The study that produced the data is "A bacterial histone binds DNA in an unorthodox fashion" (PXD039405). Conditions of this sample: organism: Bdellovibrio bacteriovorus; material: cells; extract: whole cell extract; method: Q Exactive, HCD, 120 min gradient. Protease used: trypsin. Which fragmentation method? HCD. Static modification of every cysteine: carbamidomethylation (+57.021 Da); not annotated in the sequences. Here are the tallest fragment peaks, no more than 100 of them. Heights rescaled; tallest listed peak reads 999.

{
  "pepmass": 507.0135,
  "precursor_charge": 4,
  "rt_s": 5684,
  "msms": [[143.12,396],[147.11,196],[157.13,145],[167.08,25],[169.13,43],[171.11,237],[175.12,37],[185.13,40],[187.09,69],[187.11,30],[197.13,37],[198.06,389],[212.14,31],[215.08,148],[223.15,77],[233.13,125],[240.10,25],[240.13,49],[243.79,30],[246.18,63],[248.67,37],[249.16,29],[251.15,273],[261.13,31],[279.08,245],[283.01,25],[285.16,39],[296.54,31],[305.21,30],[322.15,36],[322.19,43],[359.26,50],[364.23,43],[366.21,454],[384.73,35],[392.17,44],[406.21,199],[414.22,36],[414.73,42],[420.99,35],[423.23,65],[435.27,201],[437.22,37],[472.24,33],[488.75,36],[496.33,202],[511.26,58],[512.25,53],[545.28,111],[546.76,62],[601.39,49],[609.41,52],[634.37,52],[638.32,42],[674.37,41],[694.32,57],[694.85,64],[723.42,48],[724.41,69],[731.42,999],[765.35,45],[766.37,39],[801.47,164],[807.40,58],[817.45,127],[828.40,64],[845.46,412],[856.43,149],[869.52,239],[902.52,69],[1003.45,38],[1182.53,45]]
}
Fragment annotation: 147.11: y1 | 246.18: y2 | 359.26: y3 | 496.33: y4 | 248.67: y4 2+ | 609.41: y5 | 305.21: y5 2+ | 869.52: y7 | 435.27: y7 2+ | 724.41: y12 2+ | 279.08: b2 | 392.17: b3 | 215.08: b2-CH4SO | 364.23: int LHI | 437.22: int ADIH | 511.26: int PYLH | 723.42: int PYLHIV
Potential peptides:
#1 MM[Oxidation]IADIHEQAPYLHIVK [60%]
#2 M[Oxidation]MIADIHEQAPYLHIVK [40%]
From protein: Ppx protein (ppx, Q6MP50); Location: 32-48; Organism: Bdellovibrio bacteriovorus; Neutral mass: 2024.025 Da